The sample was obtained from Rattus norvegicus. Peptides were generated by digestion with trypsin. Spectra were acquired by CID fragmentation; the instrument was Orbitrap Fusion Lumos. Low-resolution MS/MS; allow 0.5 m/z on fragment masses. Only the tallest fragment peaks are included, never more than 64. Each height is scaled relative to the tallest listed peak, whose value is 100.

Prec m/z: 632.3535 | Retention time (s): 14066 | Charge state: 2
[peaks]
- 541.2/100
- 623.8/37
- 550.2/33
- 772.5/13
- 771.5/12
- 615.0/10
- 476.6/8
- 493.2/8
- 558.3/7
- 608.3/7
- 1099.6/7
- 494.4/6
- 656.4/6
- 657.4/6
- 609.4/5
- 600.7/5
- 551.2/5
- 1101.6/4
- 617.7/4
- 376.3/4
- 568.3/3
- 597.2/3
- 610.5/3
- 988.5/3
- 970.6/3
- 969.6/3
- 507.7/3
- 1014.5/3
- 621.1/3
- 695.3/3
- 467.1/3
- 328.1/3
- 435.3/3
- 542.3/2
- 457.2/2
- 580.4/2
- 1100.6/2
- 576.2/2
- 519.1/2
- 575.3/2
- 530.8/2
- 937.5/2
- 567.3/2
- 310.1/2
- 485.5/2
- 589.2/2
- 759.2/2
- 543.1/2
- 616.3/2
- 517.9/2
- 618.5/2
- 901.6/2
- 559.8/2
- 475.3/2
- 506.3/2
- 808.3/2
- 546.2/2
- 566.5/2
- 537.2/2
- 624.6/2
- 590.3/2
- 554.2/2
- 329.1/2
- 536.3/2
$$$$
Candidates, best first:
1. [TMT6plex]-VLTIDPTEF (75%)
2. other (25%)
Annotation: p-H2O²⁺ 623.8, b5 771.5, y4 493.2, y5 608.3, b4 656.4, b7 969.6